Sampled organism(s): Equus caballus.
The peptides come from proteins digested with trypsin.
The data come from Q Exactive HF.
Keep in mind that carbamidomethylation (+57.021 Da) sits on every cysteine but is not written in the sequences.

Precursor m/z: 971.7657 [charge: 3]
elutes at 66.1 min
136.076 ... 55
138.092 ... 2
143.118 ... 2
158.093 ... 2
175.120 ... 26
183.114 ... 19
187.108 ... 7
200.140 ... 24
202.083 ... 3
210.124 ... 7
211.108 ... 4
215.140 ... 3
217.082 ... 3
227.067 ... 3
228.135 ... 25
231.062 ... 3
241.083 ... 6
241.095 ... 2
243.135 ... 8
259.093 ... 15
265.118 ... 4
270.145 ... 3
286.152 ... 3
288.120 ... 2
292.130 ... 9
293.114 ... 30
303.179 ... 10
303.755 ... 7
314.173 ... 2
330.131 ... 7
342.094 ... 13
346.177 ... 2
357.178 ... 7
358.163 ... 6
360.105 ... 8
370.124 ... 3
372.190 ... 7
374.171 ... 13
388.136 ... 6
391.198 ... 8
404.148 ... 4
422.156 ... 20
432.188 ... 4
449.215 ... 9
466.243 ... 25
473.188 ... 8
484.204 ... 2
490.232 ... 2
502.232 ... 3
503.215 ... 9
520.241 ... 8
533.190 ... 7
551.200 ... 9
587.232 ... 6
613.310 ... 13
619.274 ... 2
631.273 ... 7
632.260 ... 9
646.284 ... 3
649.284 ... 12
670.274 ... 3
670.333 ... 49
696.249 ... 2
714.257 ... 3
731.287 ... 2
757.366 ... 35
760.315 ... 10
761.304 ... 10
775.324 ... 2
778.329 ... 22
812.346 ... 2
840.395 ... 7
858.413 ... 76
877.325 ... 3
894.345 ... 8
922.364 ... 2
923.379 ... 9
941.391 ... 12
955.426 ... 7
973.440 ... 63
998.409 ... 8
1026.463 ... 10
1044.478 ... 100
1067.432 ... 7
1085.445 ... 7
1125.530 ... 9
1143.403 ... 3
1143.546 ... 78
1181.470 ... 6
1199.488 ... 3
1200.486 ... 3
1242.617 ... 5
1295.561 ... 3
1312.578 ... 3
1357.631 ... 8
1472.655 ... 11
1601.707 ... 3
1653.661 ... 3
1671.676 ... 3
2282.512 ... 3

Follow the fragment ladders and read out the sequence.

The precursor at m/z 971.7657, charge 3+, has a neutral mass of 2912.275 Da.

y ladder, starting at 19.018 for water plus a proton, read from the C-terminus:
y1 175.120: +156.102 = R
y2 303.179: +128.059 = Q
y3 466.243: +163.064 = Y
y4 613.310: +147.067 = F
y5 670.333: +57.023 = G
y6 757.366: +87.033 = S
y7 858.413: +101.047 = T
y8 973.440: +115.027 = D
y9 1044.478: +71.038 = A
y10 1143.546: +99.068 = V
y11 1242.617: +99.071 = V
y12 1357.631: +115.014 = D
y14 1601.707: +244.076 = a gap that may be D + E, or M(+15.99) + P (this step gives no order)
From the end of the y ladder to the whole peptide (MH+): 1311.58 = a gap that this step does not resolve

From a start of one proton (1.007), the b ions read from the N-terminal end:
b2 228.135: +227.128 = a gap that may be A + R, or L/I + N, or Q + V (this step gives no order)
b3 391.198: +163.063 = Y
b4 520.241: +129.043 = E
b5 649.284: +129.043 = E
b6 778.329: +129.045 = E
b7 941.391: +163.062 = Y
b8 998.409: +57.018 = G
b9 1085.445: +87.036 = S
b10 1199.488: +114.043 = N
b11 1312.578: +113.090 = L/I
b(n) 1671.676: +359.098 = a gap that this step does not resolve

So far the sequence reads [227.128 Da]YEEEYGSNL[244.076 Da]DVVADTSGFYQR, with masses in place of the unread parts. Each L may be isoleucine.

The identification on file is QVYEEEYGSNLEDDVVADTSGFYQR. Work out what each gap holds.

QV weighs 227.127, for the gap of 227.128.
ED weighs 244.070, for the gap of 244.076.
Calculated mass 2912.262 Da; observed 2912.275 Da.

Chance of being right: 99%
Peaks accounted for: 1044.478 [y9], 1143.546 [y10], 858.413 [y7], 973.440 [y8], 136.076 [Y immonium], 670.333 [y5], 757.366 [y6], 293.114 [internal YE], 175.120 [y1], 228.135 [b2], 466.243 [y3], 200.140 [a2], 778.329 [b6], 422.156 [internal YEE], 259.093 [internal EE], 374.171 [b3-17], 342.094 [internal EDD-18], 613.310 [y4], 941.391 [b7], 649.284 [b5], 303.179 [y2], 1026.463 [y9-18], 761.304 [b6-17], 760.315 [b6-18], 1125.530 [y10-18], 292.130 [internal YQ], 551.200 [internal YEEE], 449.215 [y3-17], 923.379 [b7-18], 632.260 [b5-17], 503.215 [b4-17], 473.188 [internal LEDD], 360.105 [internal EDD], 520.241 [b4], 998.409 [b8], 1357.631 [y12], 243.135 [internal LE], 391.198 [b3], 631.273 [b5-18], 210.124 [b2-18], 372.190 [internal GSNL], 1067.432 [b9-18], 357.178 [internal NLE], 330.131 [internal DDV], 1085.445 [b9], 840.395 [y7-18], 955.426 [y8-18], 388.136 [internal EEE], 1181.470 [b10-18], 241.083 [internal EE-18], 358.163 [internal LED], 1242.617 [y11], 211.108 [b2-17], 404.148 [internal YEE-18], 265.118 [internal YE-28], 1200.486 [b10 M+1], 231.062 [internal DD], 502.232 [b4-18], 1199.488 [b10], 215.140 [internal LE-28], 370.124 [internal EEE-18], 217.082 [internal DT], 1653.661 [b14-18], 1671.676 [b14], 286.152 [y2-17], 1312.578 [b11], 202.083 [internal SN], 1601.707 [y14], 288.120 [internal ADT], 158.093 [y1-17], 314.173 [internal DVV]